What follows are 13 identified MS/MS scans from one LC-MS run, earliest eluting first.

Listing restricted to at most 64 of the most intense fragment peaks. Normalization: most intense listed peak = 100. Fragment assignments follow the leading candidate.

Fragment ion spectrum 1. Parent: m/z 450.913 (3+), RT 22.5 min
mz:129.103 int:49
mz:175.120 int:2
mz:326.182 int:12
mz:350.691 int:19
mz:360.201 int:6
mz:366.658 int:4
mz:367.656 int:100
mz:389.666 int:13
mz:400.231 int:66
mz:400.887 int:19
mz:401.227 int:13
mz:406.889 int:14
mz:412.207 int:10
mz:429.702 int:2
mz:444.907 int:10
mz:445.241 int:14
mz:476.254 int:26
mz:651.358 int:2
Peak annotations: 175.120: y1 +R | 400.231: y4 +PAG | 350.691: y7^2 +GDK | 651.358: b6 | 326.182: b6^2 | 412.207: b8^2 +GD | 476.254: b9^2 +K | 444.907: precursor-18^3 | 445.241: precursor-17^3
Plausible peptides:
#1 RPGKPDGDKPAGR - fairly confident, 90%

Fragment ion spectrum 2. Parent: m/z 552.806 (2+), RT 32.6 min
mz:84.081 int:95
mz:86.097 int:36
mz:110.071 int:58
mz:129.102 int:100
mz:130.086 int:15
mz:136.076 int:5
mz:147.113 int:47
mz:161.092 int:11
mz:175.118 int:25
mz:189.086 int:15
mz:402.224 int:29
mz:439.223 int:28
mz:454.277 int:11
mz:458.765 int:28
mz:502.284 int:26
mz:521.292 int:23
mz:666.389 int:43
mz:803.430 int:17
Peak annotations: 147.113: y1 +K | 803.430: y6 | 402.224: y6^2 | 458.765: y7^2 +L | 502.284: y8^2 +S | 189.086: b2 +TS | 439.223: b4 +LH | 666.389: b6 +KV | 129.102: y1-18 | 130.086: y1-17 | 161.092: a2 | 84.081: imm(K-17) | 86.097: imm(L/I) | 110.071: imm(H) | 136.076: imm(Y)
Plausible peptides:
#1 TSLHKVYEK - confident, 99%

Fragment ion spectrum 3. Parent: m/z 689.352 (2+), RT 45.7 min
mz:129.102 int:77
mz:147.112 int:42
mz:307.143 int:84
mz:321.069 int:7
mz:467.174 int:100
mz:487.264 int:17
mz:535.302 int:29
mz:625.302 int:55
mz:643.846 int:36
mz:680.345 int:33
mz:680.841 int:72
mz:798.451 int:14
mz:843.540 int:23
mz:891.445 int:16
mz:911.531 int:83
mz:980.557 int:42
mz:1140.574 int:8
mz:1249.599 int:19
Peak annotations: 147.112: y1 +K | 307.143: y2 +C(cam) | 467.174: y3 +C(cam) | 891.445: y7 | 1249.599: y10 +SDR | 625.302: y10^2 | 487.264: b4 | 798.451: b7 +PTL | 911.531: b8 +I | 129.102: y1-18 | 680.345: precursor-18^2 | 680.841: precursor-17^2 | 321.069: internal C(cam)C(cam)
Plausible peptides:
#1 KSDRPTLIC(cam)C(cam)K - confident, 99%

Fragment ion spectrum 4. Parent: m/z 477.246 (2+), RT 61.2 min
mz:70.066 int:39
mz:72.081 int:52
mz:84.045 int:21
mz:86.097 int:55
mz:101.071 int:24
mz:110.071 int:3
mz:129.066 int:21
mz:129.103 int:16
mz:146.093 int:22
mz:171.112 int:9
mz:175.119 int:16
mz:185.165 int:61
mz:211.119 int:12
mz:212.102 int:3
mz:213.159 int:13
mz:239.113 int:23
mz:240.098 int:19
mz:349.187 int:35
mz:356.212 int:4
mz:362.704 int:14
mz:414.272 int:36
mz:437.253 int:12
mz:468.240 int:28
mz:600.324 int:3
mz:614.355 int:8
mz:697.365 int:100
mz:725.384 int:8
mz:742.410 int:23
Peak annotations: 175.119: y1 +R | 437.253: y3 +YV | 600.324: y4 +Y | 697.365: y5 +P | 349.187: y5^2 | 239.113: b2-18 | 240.098: b2-17 | 101.071: a1 | 468.240: precursor-18^2 | 70.066: imm(P) | 72.081: imm(V) | 84.045: imm(Q-17)
Plausible peptides:
#1 QQPYYVR - fairly confident, 95%

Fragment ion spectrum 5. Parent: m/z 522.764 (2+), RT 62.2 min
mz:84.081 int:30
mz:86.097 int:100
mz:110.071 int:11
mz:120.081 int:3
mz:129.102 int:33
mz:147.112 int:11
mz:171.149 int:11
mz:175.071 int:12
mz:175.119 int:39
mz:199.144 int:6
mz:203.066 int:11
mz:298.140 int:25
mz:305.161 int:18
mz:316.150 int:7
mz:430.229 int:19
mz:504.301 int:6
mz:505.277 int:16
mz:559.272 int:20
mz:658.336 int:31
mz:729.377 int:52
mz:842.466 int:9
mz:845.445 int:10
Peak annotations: 147.112: y1 +K | 430.229: y4 +GPE | 559.272: y5 +E | 658.336: y6 +V | 729.377: y7 +A | 842.466: y8 +L | 203.066: b2 +DS | 316.150: b3 +L | 129.102: y1-18 | 298.140: b3-18 | 175.071: a2 | 84.081: imm(K-17) | 86.097: imm(L/I)
Plausible peptides:
#1 DSLAVEGPEK - fairly confident, 85%
#2 DSIAVEGPEK - doubtful, 10%
The sequence fits with Ile and with Leu.

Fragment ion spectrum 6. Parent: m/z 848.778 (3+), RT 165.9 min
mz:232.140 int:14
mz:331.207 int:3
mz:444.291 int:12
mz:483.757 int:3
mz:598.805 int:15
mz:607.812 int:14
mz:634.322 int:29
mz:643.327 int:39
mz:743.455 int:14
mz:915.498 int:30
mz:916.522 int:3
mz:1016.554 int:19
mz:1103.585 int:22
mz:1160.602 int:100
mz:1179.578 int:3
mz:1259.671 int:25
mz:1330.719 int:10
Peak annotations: 232.140: y2 +GR | 331.207: y3 +V | 444.291: y4 +L | 743.455: y6 +WI | 915.498: y8 +GD | 1016.554: y9 +T | 1103.585: y10 +S | 1160.602: y11 +G | 1259.671: y12 +V | 1330.719: y13 +A | 483.757: b9^2 | 607.812: b11^2 +FT | 643.327: b12^2 +A | 598.805: b11-18^2 | 634.322: b12-18^2
Plausible peptides:
#1 VGSLKNHTEFTAVGSTGDWILVGR - fairly confident, 90%

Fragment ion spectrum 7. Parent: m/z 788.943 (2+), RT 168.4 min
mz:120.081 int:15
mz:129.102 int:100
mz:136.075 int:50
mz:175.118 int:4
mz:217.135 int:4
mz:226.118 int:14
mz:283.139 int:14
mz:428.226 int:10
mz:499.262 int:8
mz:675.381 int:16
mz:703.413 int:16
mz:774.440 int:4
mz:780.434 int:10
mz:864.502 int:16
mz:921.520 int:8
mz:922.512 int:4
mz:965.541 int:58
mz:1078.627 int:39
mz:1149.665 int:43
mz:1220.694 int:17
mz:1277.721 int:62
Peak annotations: 175.118: y1 +R | 864.502: y8 | 965.541: y9 +T | 1078.627: y10 +L | 1149.665: y11 +A | 1220.694: y12 +A | 1277.721: y13 +G | 703.413: y14^2 +K | 428.226: b5 | 499.262: b6 +A | 283.139: b3-17 | 780.434: precursor-17^2 | 120.081: imm(F)
Plausible peptides:
#1 GNKGAALTTFISLAGR - confident, 99%

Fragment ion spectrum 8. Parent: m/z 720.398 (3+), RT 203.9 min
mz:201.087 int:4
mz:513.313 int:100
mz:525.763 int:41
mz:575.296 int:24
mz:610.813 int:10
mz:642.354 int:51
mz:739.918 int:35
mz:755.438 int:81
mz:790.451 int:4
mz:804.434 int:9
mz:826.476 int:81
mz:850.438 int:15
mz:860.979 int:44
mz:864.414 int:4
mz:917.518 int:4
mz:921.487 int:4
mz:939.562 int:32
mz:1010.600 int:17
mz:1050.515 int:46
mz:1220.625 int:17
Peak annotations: 513.313: y4 | 642.354: y5 +E | 755.438: y6 +L | 826.476: y7 +A | 939.562: y8 +L | 1010.600: y9 +A | 850.438: b8 | 921.487: b9 +A | 1050.515: b10 +E | 525.763: b10^2 | 575.296: b11^2 +V | 1220.625: b12 +A | 610.813: b12^2 | 201.087: internal AE
Plausible peptides:
#1 LQHLDSGVAEVALALEPQLR - fairly confident, 90%

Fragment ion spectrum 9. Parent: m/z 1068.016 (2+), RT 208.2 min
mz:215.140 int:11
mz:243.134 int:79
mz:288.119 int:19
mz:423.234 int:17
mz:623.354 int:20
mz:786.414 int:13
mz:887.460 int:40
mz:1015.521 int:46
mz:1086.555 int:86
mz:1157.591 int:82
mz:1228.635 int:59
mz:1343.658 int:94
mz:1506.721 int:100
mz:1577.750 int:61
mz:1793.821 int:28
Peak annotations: 423.234: y3 +TFR | 623.354: y5 +SL | 786.414: y6 +Y | 887.460: y7 +T | 1015.521: y8 +Q | 1086.555: y9 +A | 1157.591: y10 +A | 1228.635: y11 +A | 1343.658: y12 +D | 1506.721: y13 +Y | 1577.750: y14 +A | 1793.821: y16 +SE | 243.134: b2 +LE | 215.140: a2 | 288.119: internal SEA
Plausible peptides:
#1 LEVSEAYDAAAQTYSLTFR - confident, 99%

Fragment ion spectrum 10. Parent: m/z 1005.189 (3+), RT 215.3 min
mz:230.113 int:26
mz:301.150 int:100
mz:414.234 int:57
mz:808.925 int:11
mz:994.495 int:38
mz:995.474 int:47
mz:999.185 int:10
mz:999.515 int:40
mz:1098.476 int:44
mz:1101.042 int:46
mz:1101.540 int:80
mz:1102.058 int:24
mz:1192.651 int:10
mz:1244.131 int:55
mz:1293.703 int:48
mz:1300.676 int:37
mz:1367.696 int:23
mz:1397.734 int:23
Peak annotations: 1192.651: y10 | 1293.703: y11 +T | 808.925: y13^2 +WH | 1101.042: y19^2 | 1244.131: y22^2 +SAK | 1300.676: y23^2 +I | 230.113: b2 +TQ | 301.150: b3 +A | 414.234: b4 +I | 1397.734: b14 | 999.185: precursor-18^3 | 999.515: precursor-17^3 | 1101.540: y19^2 13C
Plausible peptides:
#1 TQAIISAKPATEADWHTEYLDAILSIR - fairly confident, 90%

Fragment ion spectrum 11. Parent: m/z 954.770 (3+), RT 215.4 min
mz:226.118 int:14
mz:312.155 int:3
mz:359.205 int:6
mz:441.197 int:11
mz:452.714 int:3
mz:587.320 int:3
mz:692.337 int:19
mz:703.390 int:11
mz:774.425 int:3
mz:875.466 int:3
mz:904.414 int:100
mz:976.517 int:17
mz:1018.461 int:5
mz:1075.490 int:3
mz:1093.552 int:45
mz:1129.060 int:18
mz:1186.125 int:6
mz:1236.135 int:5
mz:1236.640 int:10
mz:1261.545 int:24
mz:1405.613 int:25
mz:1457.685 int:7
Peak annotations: 359.205: y3 +PSR | 692.337: y6 +FGE | 904.414: y8 +PD | 452.714: y8^2 | 1457.685: y13 | 1018.461: b8 | 1075.490: b9 +G | 1261.545: b10 +W | 1405.613: b12 +GS | 312.155: internal PVD | 441.197: internal PVDE
Plausible peptides:
#1 MAMIDRNWGWGSPVDEIPDFGEPSR - fairly confident, 90%

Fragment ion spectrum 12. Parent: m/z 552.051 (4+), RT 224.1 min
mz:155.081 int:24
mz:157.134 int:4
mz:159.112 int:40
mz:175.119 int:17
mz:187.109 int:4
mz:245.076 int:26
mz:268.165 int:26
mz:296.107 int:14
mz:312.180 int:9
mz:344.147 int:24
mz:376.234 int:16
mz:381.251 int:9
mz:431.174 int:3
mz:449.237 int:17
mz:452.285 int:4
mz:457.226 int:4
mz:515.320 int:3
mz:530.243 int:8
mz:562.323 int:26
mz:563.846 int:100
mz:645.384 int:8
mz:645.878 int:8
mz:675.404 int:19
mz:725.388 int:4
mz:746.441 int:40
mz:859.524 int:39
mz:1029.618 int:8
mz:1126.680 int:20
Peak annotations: 175.119: y1 +R | 312.180: y2 +H | 449.237: y3 +H | 562.323: y4 +I | 675.404: y5 +I | 746.441: y6 +A | 859.524: y7 +L | 1029.618: y9 +GI | 515.320: y9^2 | 1126.680: y10 +P | 563.846: y10^2 | 376.234: y10^3 | 645.384: y11^2 +Y | 725.388: y12^2 +C(cam) | 187.109: b2 +SV | 431.174: b4 +DE | 530.243: b5 +V | 159.112: a2 | 155.081: internal PG | 245.076: internal DE | 268.165: internal PGI | 344.147: internal VDE | 381.251: internal PGIL | 452.285: internal PGILA | 457.226: internal DEVL
Plausible peptides:
#1 SVDEVLLC(cam)YPGILAIIHHR - confident, 99%

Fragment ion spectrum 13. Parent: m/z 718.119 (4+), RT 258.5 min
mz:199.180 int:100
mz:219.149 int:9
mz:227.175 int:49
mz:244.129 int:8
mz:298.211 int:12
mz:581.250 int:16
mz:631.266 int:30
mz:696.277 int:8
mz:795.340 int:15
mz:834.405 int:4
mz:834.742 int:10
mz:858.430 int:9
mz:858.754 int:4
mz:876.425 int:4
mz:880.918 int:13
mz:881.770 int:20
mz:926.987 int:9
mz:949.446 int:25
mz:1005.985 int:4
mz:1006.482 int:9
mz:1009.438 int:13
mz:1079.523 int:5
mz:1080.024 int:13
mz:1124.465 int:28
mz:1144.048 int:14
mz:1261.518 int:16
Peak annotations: 581.250: y5 | 696.277: y6 +D | 795.340: y7 +V | 1009.438: y9 +DV | 1124.465: y10 +D | 1261.518: y11 +H | 631.266: y11^2 | 880.918: y16^2 | 949.446: y17^2 +H | 1005.985: y18^2 +L | 1079.523: y19^2 +F | 1144.048: y20^2 +E | 834.405: y22^3 +TI | 881.770: y24^3 +AA | 227.175: b2 +LL | 298.211: b3 +A | 199.180: a2 | 244.129: internal AAT | 834.742: y22^3 13C | 1006.482: y18^2 13C
Plausible peptides:
#1 LLAATIEFLHTATLLHDDVVDMSGMR - confident, 99%

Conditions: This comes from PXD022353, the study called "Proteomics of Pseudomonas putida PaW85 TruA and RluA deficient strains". The sample was sourced from Pseudomonas putida KT2440. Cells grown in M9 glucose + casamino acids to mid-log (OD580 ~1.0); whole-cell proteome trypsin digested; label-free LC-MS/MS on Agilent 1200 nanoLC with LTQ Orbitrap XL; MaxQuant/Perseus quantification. Recorded for this sample: strain: PaW85 (KT2440 isogenic); material: whole cells; genotype: wild type; medium: M9 glucose + casamino acids; time: mid-log phase. Enzyme used for proteolysis: trypsin. Spectra were acquired on LTQ Orbitrap XL.